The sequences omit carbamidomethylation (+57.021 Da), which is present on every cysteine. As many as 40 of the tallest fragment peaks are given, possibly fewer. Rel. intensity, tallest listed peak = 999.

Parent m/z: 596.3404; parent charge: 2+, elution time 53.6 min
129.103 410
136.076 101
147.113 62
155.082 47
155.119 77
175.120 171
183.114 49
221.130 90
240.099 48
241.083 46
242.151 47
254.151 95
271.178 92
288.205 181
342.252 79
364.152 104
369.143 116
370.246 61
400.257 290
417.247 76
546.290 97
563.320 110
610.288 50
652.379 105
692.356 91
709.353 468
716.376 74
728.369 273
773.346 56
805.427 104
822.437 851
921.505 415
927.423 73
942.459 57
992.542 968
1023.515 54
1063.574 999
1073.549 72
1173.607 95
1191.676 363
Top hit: KAAVLYEELR
P(correct): 99%
Modifications: none | Mass error: +0.3 ppm | Share of listed intensity explained: 67% | Bonds covered: 9 of 9 | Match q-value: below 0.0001 | Protein: Sperm microtubule inner protein 1 C-terminal domain-containing protein (g.10723, A0A1B6GT02) | Neutral mass: 1190.666 Da | Order not shown by the fragments: none
Labelled peaks: 175.120 [y1+] | 288.205 [y2+] | 417.247 [y3+] | 546.290 [y4+] | 709.353 [y5+] | 822.437 [y6+] | 921.505 [y7+] | 992.542 [y8+] | 1063.574 [y9+] | 271.178 [b3+] | 370.246 [b4+] | 183.114 [b2-NH3+] | 254.151 [b3-NH3+] | 342.252 [a4+] | 1191.676 [prec+] | 242.151 [int. AAV] | 136.076 [Imm-Y]

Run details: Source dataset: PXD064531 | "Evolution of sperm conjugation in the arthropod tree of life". Conditions of this sample: organism: Cuerna striata; material: spermatostyles (pooled from several males); extract: SDS-PAGE gel slice, in-gel tryptic digest; fraction: gel slice 3. Digestion protease: trypsin. The instrument used was Orbitrap Fusion Lumos.